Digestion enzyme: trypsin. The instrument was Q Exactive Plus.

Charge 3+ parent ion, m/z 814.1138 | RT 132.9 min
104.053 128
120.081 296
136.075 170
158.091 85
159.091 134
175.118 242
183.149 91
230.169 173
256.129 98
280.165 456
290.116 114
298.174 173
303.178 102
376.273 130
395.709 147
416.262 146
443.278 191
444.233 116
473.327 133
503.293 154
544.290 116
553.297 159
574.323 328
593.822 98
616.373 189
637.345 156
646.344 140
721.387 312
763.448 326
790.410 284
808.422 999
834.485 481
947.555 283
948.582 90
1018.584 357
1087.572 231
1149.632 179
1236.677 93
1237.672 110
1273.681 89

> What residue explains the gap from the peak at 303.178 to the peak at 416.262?
Observed 113.084, residue mass 113.084, matched to leucine or isoleucine (L/I).

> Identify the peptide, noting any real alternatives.
[TMT6plex]-NVMFSPLSVSMALAFLSLGAR
Confidence in the match: confident, 99%
Alternatives: none

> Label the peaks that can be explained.
175.118	y1
303.178	y3
416.262	y4
503.293	y5
616.373	y6
763.448	y7
834.485	y8
947.555	y9
1018.584	y10
1149.632	y11
1236.677	y12
443.278	b2
574.323	b3
721.387	b4
808.422	b5
158.091	y1-NH3
790.410	b5-H2O
1087.572	b8-H2O
1273.681	b10-H2O
280.165	internal-SPL-H2O
290.116	internal-SMA
298.174	internal-SPL
104.053	immonium M
120.081	immonium F
230.169	cleaved tag
1237.672	y12+i

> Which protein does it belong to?
Serpin A3-3 (SERPINA3-3, Q3ZEJ6), residues 66 to 86; it is shared, with other genes numbering 2.

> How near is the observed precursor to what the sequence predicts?
Since the calculated m/z is 814.1146, the error works out to -1.0 ppm.

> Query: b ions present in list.
b2, b3, b4 and b5.

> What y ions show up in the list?
y1, y3, y4, y5, y6, y7, y8, y9, y10, y11 and y12.